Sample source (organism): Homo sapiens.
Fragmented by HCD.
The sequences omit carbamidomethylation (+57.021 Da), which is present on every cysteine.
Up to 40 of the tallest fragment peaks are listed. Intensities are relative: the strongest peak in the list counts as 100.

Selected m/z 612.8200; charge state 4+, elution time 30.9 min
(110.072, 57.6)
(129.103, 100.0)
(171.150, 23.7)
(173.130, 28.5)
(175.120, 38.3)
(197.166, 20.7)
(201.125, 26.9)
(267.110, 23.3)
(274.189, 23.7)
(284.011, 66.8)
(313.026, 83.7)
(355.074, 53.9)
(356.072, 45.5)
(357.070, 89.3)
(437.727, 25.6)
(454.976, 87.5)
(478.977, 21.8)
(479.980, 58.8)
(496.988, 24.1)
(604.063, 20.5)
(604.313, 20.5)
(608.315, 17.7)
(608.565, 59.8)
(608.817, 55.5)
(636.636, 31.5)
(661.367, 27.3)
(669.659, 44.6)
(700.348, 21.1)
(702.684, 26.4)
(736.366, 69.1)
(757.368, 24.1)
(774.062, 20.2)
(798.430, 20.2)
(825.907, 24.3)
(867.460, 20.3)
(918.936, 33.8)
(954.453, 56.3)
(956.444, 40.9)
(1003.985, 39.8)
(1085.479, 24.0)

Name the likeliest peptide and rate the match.
KITVVAGEHNIEETEHTEQKR
Certainty: confident, 99%

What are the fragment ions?
175.12 y1 | 661.37 y5 | 798.43 y6 | 700.35 y11++ | 757.37 y12++ | 825.91 y13++ | 918.94 y15++ | 954.45 y16++ | 636.64 y16+++ | 1003.99 y17++ | 669.66 y17+++ | 702.68 y18+++ | 736.37 y19+++ | 774.06 y20+++ | 608.32 p-H2O++++ | 608.57 p-NH3++++ | 110.07 H immonium | 608.82 p-NH3++++ M+1

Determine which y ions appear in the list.
y1, y5, y6, y11, y12, y13, y15, y16, y17, y18, y19 and y20.

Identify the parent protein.
Coagulation factor IX (F9, P00740), residues 274 to 294.

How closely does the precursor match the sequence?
+4.3 ppm, based on a calculated m/z of 612.8174.